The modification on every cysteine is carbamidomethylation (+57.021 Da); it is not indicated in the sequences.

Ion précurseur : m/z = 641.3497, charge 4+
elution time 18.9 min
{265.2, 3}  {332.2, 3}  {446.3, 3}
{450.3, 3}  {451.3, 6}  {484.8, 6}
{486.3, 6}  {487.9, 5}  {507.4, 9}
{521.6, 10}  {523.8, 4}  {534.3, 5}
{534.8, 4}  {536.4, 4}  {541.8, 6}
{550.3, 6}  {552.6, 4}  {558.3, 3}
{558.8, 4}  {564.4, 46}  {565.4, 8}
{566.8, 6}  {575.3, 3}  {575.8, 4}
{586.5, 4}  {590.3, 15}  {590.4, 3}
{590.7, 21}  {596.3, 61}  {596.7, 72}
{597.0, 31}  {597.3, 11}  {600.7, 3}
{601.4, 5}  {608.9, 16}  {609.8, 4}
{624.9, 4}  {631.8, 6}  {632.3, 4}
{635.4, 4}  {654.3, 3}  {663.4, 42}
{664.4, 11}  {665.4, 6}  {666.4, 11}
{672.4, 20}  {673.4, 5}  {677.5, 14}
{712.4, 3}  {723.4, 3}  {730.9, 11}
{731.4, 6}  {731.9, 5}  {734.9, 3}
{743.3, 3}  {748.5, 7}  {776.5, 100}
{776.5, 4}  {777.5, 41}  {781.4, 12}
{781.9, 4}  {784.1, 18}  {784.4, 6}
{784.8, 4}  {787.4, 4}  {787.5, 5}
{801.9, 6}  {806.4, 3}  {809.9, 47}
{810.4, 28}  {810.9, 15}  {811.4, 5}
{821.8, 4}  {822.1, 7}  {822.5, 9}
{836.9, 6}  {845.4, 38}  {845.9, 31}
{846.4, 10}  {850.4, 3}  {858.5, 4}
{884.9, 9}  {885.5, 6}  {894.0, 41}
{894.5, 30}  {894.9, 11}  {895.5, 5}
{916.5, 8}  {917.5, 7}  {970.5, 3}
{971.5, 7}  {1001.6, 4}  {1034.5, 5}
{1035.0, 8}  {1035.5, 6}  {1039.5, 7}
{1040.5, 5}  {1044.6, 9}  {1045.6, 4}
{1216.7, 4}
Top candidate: VLGPKPALPAGTEDTAKEDAANRKL
Est. probability: 99%
Alternative assignments: none
PTMs: none | Monoisotopic mass: 2561.3813 Da | Backbone bonds with an ion: 13 of 24 | Residues the ladder does not order: V1-A7, T15-A16, A21-L25
Fragment ions:
m/z 521.6: y14+++
m/z 564.4: y16+++ or a6
m/z 596.7: y17+++
m/z 601.4: y5
m/z 608.9: y11++
m/z 663.4: b7
m/z 664.4: b7 isotope
m/z 666.4: y12++
m/z 672.4: y6
m/z 673.4: y6 isotope
m/z 730.9: y13++
m/z 776.5: b8
m/z 781.4: y14++
m/z 787.5: y7
m/z 809.9: y15++
m/z 845.4: y16++
m/z 884.9: y17-H2O++
m/z 894.0: y17++
m/z 916.5: y8
m/z 1001.6: b11
m/z 1044.6: y9
m/z 1045.6: y9 isotope
m/z 1216.7: y11

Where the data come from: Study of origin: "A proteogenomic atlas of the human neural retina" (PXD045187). Species sampled: Homo sapiens. Sample conditions: material: neural retina; clinical group: healthy (no visual impairment). Protease for the digest: chymotrypsin. Acquired on timsTOF Pro 2. MS2 resolution: low (0.5 m/z tolerance).